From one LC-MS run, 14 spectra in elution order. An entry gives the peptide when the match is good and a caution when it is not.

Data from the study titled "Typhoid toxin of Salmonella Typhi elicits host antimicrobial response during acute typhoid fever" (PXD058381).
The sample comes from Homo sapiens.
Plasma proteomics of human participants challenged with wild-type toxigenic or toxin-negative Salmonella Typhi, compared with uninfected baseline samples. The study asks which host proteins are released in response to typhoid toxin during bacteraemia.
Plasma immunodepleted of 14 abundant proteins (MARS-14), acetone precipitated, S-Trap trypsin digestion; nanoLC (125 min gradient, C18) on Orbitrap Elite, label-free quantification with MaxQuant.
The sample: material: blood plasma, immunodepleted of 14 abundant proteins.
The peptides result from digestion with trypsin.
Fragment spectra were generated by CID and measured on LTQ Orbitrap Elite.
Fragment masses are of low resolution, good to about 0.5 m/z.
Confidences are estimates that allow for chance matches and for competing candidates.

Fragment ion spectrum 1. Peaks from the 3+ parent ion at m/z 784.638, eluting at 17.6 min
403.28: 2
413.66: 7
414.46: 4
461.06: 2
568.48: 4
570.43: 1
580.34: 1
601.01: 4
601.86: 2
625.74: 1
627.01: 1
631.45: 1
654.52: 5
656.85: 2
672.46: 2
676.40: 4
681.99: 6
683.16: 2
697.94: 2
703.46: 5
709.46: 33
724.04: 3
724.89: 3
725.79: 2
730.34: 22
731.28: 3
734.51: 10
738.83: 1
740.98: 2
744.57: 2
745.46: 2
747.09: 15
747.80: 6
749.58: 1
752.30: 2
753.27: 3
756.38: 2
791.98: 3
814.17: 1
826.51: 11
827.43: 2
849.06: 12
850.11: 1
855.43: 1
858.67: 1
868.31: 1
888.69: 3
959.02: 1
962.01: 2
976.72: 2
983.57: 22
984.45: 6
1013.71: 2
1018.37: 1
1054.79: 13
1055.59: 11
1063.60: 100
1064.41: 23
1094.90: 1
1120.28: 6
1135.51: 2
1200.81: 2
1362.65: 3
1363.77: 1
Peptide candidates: {"LLC(cam)N(-nh3)GDNDC(cam)GDQSDEANC(cam)RR": "65%", "LLC(cam)NGDN(-nh3)DC(cam)GDQSDEANC(cam)RR": "5%", "none of these": "30%"}
Same sequence; the site is what is uncertain.
Fragment ions, taking the likeliest candidate: 403.28 (y6²⁺) | 568.48 (y9²⁺) | 654.52 (y11²⁺) | 676.40 (y5) | 709.46 (y18³⁺) | 734.51 (y12²⁺) | 747.09 (y19³⁺) | 753.27 (b7-NH3) | 791.98 (y13²⁺) | 849.06 (y14²⁺) | 983.57 (y17²⁺) | 1054.79 (y18-H2O²⁺ or y18-NH3²⁺) | 1063.60 (y18²⁺) | 1120.28 (y19²⁺)

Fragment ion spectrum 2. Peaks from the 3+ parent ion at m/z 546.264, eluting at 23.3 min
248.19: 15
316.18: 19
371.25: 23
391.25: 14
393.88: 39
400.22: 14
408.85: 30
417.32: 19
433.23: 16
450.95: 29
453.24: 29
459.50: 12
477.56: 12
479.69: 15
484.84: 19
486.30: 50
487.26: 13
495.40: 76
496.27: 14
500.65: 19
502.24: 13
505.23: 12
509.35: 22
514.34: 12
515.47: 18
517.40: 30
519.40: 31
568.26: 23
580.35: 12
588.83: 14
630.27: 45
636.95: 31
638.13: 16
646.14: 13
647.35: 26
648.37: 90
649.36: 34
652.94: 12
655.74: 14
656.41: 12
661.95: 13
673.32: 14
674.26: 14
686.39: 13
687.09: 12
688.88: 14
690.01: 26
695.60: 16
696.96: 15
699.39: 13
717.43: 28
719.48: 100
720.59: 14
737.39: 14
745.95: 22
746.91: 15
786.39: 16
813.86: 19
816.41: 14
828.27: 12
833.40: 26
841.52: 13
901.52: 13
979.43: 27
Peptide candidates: {"KVSEADSSNADWVTK": "99%"}
Calculated mass: 1635.7740 Da
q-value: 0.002
Termini: one end was not made by the enzyme
Residues the ladder does not order: K1-S3, E4-D6, D11-W12, T14-K15
Fragment ions: 248.19 (y2) | 393.88 (b8-H2O²⁺) | 417.32 (y7²⁺) | 486.30 (b10-H2O²⁺) | 495.40 (b10²⁺) | 515.47 (b5 or y4-H2O) | 630.27 (b6) | 636.95 (b12-H2O²⁺) | 646.14 (b12²⁺) | 648.37 (y5) | 649.36 (y5 iso1) | 661.95 (y12²⁺) | 695.60 (b13²⁺) | 717.43 (b7) | 719.48 (y6) | 720.59 (y6 iso1) | 745.95 (b14²⁺ or y14-H2O²⁺) | 833.40 (y7)

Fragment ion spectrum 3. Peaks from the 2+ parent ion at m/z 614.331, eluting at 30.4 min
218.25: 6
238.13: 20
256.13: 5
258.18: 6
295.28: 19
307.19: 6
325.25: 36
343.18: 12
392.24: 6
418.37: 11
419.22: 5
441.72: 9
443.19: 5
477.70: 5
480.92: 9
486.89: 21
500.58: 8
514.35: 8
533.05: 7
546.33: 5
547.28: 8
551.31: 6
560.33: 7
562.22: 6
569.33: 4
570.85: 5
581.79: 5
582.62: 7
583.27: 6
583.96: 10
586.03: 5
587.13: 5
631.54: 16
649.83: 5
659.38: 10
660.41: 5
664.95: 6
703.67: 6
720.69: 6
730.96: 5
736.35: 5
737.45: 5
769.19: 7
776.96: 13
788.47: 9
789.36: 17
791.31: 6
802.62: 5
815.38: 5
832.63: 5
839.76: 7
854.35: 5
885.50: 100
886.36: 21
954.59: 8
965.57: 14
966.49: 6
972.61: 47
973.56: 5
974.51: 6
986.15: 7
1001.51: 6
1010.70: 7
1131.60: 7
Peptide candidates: {"(fo)-VKSPELQAEAK": "75%", "VK(fo)SPELQAEAK": "15%", "none of these": "10%"}
Same sequence; the site is what is uncertain.
Fragment ions, taking the likeliest candidate: 218.25 (y2) | 238.13 (b2-H2O) | 256.13 (b2) | 325.25 (b3-H2O) | 343.18 (b3) | 418.37 (y4) | 486.89 (y9²⁺) | 546.33 (y5) | 551.31 (b5-H2O) | 569.33 (b5) | 659.38 (y6) | 660.41 (y6 iso1) | 788.47 (y7) | 885.50 (y8) | 886.36 (y8 iso1) | 954.59 (y9-H2O) | 972.61 (y9) | 973.56 (y9 iso1) | 1010.70 (b9)

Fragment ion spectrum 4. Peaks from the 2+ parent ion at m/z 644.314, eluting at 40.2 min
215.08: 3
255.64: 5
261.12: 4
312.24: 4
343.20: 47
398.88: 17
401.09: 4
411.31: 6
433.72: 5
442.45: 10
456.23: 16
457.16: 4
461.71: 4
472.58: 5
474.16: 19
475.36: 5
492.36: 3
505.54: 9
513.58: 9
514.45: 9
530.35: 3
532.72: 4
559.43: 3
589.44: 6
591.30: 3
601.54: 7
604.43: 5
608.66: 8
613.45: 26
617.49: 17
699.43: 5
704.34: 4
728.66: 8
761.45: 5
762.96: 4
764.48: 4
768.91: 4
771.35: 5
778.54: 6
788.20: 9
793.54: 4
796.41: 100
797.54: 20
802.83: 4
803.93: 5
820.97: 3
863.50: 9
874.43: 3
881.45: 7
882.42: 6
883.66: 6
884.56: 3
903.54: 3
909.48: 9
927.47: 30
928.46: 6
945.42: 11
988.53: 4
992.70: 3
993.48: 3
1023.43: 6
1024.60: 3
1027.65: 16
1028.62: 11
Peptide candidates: {"EMSGSPAS(fo)GIPVK": "85%", "none of these": "15%"}
Calculated mass: 1286.6177 Da
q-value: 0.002
Residues the ladder does not order: E1-M2, S3-G4, A7-S8, P11-K13
Fragment ions: 261.12 (b2) | 343.20 (y3) | 398.88 (y8²⁺) | 442.45 (y9²⁺) | 456.23 (y4) | 457.16 (y4 iso1) | 474.16 (b5-H2O) | 492.36 (b5) | 505.54 (y11-H2O²⁺) | 513.58 (y5) | 589.44 (b6) | 699.43 (y7) | 778.54 (y8-H2O) | 796.41 (y8) | 797.54 (y8 iso1) | 927.47 (b10-H2O) | 928.46 (b10-H2O iso1) | 945.42 (b10) | 1027.65 (y11) | 1028.62 (y11 iso1)

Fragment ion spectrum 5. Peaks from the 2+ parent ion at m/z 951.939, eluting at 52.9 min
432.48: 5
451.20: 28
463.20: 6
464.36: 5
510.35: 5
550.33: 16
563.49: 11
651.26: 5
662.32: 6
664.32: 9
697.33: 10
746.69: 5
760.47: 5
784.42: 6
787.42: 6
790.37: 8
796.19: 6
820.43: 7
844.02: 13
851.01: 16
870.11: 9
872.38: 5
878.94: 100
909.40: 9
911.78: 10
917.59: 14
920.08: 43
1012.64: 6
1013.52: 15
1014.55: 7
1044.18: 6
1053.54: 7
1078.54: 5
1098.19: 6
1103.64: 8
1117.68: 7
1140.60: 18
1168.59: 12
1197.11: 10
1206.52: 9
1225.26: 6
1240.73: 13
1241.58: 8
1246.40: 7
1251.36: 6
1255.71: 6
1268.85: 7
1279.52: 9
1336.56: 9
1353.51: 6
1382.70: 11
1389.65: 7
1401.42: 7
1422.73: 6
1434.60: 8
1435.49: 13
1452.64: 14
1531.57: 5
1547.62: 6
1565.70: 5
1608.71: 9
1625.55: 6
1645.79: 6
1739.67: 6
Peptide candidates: {"(fo)-YNSQNQSNNQFVLYR": "45%", "YNS(fo)QNQSNNQFVLYR": "40%", "none of these": "15%"}
Same sequence; the site is what is uncertain.
Fragment ions, taking the likeliest candidate: 451.20 (y3) | 550.33 (y4) | 697.33 (y5) | 790.37 (y13-H2O²⁺) | 1053.54 (y8) | 1078.54 (b9) | 1140.60 (y9) | 1206.52 (b10) | 1336.56 (b11-NH3) | 1353.51 (b11) | 1382.70 (y11) | 1434.60 (b12-H2O) | 1452.64 (b12) | 1547.62 (b13-H2O) | 1565.70 (b13)

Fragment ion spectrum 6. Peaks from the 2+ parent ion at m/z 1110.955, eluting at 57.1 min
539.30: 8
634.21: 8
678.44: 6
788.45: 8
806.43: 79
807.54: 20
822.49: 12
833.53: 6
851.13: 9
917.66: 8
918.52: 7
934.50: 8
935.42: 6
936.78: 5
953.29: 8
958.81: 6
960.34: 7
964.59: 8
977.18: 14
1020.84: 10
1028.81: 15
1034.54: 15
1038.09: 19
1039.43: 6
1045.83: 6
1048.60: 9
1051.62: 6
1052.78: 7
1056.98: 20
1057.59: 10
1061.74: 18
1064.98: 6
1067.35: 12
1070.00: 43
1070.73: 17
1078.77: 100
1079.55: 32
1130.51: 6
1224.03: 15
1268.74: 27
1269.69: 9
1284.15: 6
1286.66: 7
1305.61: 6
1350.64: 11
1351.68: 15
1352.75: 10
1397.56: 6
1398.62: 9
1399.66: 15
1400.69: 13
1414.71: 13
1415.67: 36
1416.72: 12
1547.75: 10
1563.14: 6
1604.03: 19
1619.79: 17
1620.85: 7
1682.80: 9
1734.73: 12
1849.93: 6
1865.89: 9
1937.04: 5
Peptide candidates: {"MHSM(ox)N(deam)GFMYGNQPGLTMC(cam)K": "65%", "M(ox)HSMN(deam)GFMYGNQPGLTMC(cam)K": "30%"}
Same sequence; the site is what is uncertain.
Fragment ions, taking the likeliest candidate: 539.30 (y4) | 788.45 (y7-H2O) | 806.43 (y7) | 807.54 (y7 iso1) | 822.49 (b7) | 851.13 (y15-H2O²⁺) | 917.66 (y8-NH3) | 934.50 (y8) | 953.29 (b8) | 977.18 (y17²⁺) | 1038.09 (b18²⁺) | 1045.83 (y18²⁺) | 1048.60 (y9) | 1268.74 (y11) | 1269.69 (y11 iso1) | 1397.56 (b12-H2O) | 1398.62 (b12-NH3) | 1399.66 (y12) | 1400.69 (y12 iso1) | 1415.67 (b12) | 1416.72 (b12 iso1) | 1604.03 (y14) | 1682.80 (b15) | 1865.89 (y16)

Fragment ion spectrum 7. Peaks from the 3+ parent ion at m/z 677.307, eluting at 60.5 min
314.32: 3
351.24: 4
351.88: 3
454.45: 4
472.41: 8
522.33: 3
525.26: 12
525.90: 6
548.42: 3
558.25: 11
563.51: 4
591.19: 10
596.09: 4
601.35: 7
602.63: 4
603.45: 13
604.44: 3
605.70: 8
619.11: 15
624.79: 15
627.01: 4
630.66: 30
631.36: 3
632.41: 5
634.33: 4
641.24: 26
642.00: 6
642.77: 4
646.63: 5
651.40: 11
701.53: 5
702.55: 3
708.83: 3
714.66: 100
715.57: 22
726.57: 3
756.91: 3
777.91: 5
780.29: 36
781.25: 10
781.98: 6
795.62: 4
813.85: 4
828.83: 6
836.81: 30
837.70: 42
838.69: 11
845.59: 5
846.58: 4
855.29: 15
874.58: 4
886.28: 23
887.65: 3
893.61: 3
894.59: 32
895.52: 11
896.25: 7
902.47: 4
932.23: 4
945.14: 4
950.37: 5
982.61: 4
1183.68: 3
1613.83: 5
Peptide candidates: {"(fo)-ITDNMFC(cam)AGYKPDEGKR": "90%"}
Calculated mass: 2028.9033 Da
Residues the ladder does not order: C7-A8, G9-Y10, P12-R17
Fragment ions: 351.24 (y6²⁺) | 472.41 (b4 or y4-NH3) | 525.26 (y9²⁺) | 558.25 (y14³⁺) | 601.35 (b10²⁺) | 603.45 (b5) | 630.66 (y16³⁺) | 641.24 (y11²⁺) | 701.53 (y6) | 702.55 (y6 iso1) | 714.66 (y12²⁺) | 780.29 (y13²⁺) | 836.81 (y14²⁺) | 855.29 (b15-H2O²⁺) | 894.59 (y15²⁺) | 945.14 (y16²⁺)

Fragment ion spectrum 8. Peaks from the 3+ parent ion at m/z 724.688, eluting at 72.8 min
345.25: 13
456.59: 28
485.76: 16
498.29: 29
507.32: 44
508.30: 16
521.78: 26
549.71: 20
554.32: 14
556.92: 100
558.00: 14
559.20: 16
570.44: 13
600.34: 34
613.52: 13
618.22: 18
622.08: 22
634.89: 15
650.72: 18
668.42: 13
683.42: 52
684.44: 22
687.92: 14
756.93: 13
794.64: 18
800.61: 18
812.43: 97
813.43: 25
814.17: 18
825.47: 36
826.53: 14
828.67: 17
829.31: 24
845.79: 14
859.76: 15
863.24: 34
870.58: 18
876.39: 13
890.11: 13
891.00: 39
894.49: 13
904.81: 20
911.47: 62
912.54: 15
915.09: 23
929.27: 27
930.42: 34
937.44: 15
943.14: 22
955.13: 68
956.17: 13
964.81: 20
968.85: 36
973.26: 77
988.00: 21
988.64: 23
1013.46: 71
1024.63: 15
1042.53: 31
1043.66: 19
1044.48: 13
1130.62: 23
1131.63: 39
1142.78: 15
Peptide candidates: {"(fo)-MRPSTDTITVMVENSHGLR": "45%", "MRPSTDT(fo)ITVMVENSHGLR": "25%", "MRPS(fo)TDTITVMVENSHGLR": "15%", "MRPST(fo)DTITVMVENSHGLR": "5%", "none of these": "10%"}
Same sequence; the site is what is uncertain.
Fragment ions, taking the likeliest candidate: 345.25 (y3) | 507.32 (b9-H2O²⁺) | 521.78 (y9²⁺) | 556.92 (b10-H2O²⁺) | 622.08 (y11²⁺) | 683.42 (y6) | 684.44 (y6 iso1) | 812.43 (y7) | 813.43 (y7 iso1) | 894.49 (y8-NH3) | 911.47 (y8) | 912.54 (y8 iso1) | 929.27 (y17²⁺) | 930.42 (b8) | 943.14 (b17²⁺) | 1013.46 (b9-H2O) | 1042.53 (y9) | 1043.66 (y9 iso1) | 1130.62 (b10)

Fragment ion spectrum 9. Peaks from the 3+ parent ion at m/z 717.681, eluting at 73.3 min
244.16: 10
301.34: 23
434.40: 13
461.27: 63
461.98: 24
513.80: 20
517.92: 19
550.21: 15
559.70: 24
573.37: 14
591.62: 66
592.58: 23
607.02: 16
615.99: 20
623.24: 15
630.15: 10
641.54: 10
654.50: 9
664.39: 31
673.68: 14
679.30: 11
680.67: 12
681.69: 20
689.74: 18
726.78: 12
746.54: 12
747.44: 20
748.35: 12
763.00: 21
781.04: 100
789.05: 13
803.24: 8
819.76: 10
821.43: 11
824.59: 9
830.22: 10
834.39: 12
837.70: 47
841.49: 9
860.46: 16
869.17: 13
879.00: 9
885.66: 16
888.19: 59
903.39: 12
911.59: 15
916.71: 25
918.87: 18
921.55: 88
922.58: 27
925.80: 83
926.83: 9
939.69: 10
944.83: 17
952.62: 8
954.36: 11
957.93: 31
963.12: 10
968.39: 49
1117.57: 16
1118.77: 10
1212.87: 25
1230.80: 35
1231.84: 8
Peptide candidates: {"(fo)-YGQTIRPIC(cam)LPC(cam)TEGTTR": "80%", "none of these": "20%"}
Fragment ions: 434.40 (y4) | 461.27 (b4-NH3 or y8²⁺) | 517.92 (y9²⁺) | 559.70 (b9²⁺) | 573.37 (b5-H2O) | 591.62 (b5) | 592.58 (b5 iso1) | 607.02 (b10-H2O²⁺) | 615.99 (b10²⁺) | 664.39 (y6) | 747.44 (b6) | 748.35 (b6 iso1) | 781.04 (y13²⁺) | 824.59 (y7) | 837.70 (y14²⁺) | 888.19 (y15²⁺ or b15²⁺) | 921.55 (y8) | 922.58 (y8 iso1) | 939.69 (b8-H2O) | 1117.57 (b9) | 1118.77 (b9 iso1) | 1230.80 (b10) | 1231.84 (b10 iso1)

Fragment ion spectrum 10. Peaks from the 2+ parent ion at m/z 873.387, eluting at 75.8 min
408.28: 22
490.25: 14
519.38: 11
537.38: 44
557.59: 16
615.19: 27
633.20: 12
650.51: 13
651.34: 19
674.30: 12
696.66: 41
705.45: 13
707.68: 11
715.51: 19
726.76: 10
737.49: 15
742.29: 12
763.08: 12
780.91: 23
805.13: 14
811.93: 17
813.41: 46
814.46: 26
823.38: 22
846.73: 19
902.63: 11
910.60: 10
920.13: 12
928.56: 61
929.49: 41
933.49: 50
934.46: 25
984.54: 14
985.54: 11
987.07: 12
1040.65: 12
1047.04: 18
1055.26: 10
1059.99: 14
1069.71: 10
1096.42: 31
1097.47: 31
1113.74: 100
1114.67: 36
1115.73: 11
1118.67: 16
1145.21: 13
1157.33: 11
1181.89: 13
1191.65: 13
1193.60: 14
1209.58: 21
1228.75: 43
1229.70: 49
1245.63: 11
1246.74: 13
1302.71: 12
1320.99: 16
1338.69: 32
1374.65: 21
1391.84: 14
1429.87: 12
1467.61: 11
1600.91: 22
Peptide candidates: {"(fo)-YYYDGKDYIEFNK": "85%", "none of these": "15%"}
Calculated mass: 1744.7621 Da
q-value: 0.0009
Residues the ladder does not order: Y1-Y2, G5-K6, F11-K13
Fragment ions: 408.28 (y3) | 490.25 (a3) | 519.38 (y4-H2O) | 537.38 (y4) | 557.59 (y9²⁺) | 615.19 (y10²⁺ or b4-H2O) | 633.20 (b4) | 650.51 (y5) | 696.66 (y11²⁺) | 813.41 (y6) | 814.46 (y6 iso1) | 928.56 (y7) | 929.49 (y7 iso1) | 933.49 (b7) | 934.46 (b7 iso1) | 1096.42 (b8) | 1113.74 (y9) | 1114.67 (y9 iso1) | 1191.65 (b9-H2O) | 1209.58 (b9) | 1228.75 (y10) | 1338.69 (b10) | 1391.84 (y11) | 1467.61 (b11-H2O)

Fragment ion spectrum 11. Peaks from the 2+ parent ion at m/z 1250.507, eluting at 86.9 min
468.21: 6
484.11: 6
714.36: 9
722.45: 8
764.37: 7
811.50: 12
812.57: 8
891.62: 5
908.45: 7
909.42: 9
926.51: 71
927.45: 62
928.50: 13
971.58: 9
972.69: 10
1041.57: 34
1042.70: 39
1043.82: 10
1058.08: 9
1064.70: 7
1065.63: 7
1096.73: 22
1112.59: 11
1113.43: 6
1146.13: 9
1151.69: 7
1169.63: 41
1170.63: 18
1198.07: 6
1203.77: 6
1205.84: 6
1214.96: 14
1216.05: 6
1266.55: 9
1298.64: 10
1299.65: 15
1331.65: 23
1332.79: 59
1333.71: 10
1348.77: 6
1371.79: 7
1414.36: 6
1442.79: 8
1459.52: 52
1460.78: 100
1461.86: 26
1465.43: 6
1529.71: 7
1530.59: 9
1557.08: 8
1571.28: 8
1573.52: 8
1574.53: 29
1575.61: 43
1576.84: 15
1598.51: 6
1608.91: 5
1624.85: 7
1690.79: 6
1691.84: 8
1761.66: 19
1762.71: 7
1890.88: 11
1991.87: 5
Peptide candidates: {"EVVSLT(-h2o)EAC(cam)C(cam)AEGADPDC(cam)YDTR": "15%", "EVVSLTE(-h2o)AC(cam)C(cam)AEGADPDC(cam)YDTR": "10%", "E(-h2o)VVSLTEAC(cam)C(cam)AEGADPDC(cam)YDTR": "10%", "EVVS(-h2o)LTEAC(cam)C(cam)AEGADPDC(cam)YDTR": "5%", "none of these": "60%"}
Same sequence; the site is what is uncertain.
Fragment ions, taking the likeliest candidate: 714.36 (y5) | 722.45 (b7-H2O) | 811.50 (b8) | 908.45 (y7-H2O) | 909.42 (y7-NH3) | 926.51 (y7) | 971.58 (b9) | 1041.57 (y8) | 1112.59 (y9) | 1113.43 (y9 iso1) | 1151.69 (y10-H2O) | 1169.63 (y10) | 1170.63 (y10 iso1) | 1298.64 (y11) | 1331.65 (b12) | 1529.71 (y13)

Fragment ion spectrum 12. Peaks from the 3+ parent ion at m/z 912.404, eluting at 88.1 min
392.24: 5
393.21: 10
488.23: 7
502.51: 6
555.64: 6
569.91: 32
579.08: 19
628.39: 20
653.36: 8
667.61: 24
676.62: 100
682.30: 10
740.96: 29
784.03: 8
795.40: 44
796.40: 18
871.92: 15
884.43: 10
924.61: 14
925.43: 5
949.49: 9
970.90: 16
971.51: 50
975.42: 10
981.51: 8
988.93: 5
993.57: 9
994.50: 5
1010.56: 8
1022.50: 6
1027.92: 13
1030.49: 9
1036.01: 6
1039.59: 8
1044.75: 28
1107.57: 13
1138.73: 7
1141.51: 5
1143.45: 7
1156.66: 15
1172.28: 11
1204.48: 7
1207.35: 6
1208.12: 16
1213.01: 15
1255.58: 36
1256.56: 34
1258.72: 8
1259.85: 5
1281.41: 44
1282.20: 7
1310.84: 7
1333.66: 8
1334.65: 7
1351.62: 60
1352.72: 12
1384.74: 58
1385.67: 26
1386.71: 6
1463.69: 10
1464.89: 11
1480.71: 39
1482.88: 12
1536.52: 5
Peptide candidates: {"(fo)-HQPQEFPTYVEPTNDEIC(cam)EAFR": "70%", "none of these": "30%"}
Fragment ions: 393.21 (y3) | 579.08 (b9²⁺) | 628.39 (b10²⁺) | 676.62 (y11²⁺) | 682.30 (y5) | 740.96 (y12²⁺) | 795.40 (y6 or b6) | 871.92 (y14²⁺) | 924.61 (y7) | 925.43 (y7 iso1) | 970.90 (y16²⁺ or b16²⁺) | 975.42 (b8-H2O) | 993.57 (b8) | 994.50 (b8 iso1) | 1022.50 (y8-NH3) | 1027.92 (b17²⁺) | 1039.59 (y8) | 1044.75 (y17²⁺) | 1107.57 (b18²⁺) | 1156.66 (b9) | 1172.28 (b19²⁺) | 1255.58 (b10) | 1256.56 (b10 iso1) | 1281.41 (b21²⁺) | 1333.66 (y11-H2O) | 1351.62 (y11) | 1352.72 (y11 iso1) | 1384.74 (b11) | 1385.67 (b11 iso1) | 1463.69 (b12-H2O or y12-NH3) | 1480.71 (y12)

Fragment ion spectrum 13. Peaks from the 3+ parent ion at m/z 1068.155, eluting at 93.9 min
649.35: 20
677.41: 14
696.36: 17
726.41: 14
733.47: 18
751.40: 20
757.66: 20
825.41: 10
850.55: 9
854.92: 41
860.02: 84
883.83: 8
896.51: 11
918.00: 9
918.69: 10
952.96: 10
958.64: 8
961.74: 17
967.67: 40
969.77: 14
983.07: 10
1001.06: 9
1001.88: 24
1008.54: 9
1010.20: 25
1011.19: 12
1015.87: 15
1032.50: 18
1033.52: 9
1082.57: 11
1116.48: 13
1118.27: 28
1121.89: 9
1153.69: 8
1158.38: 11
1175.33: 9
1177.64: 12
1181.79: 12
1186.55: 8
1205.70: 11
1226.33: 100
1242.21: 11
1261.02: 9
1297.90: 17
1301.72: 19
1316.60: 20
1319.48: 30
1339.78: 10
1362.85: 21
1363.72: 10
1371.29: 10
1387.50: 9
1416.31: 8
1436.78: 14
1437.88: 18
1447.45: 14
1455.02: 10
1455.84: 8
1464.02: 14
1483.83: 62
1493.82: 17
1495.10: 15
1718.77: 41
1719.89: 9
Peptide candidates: not identified

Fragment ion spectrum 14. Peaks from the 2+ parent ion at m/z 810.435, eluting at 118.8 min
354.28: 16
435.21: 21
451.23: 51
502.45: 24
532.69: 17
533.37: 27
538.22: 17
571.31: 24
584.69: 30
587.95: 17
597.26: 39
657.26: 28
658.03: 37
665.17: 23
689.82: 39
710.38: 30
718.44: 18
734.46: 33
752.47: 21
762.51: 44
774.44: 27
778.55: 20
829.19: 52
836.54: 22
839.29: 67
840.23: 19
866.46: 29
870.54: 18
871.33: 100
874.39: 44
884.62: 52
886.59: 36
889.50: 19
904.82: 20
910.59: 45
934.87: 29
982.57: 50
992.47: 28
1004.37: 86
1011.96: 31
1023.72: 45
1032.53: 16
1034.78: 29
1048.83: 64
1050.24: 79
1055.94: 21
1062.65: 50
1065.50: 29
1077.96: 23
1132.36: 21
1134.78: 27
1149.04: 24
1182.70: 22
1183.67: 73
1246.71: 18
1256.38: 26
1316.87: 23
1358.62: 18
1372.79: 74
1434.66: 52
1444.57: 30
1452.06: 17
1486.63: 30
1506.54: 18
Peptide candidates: {"(fo)-VLLDQLGTTISFER": "40%", "none of these": "60%"}
Fragment ions: 354.28 (b3) | 451.23 (y3) | 538.22 (y4) | 597.26 (b5) | 710.38 (b6) | 752.47 (y6) | 910.59 (y8) | 1023.72 (y9) | 1065.50 (b10-NH3) | 1316.87 (b12)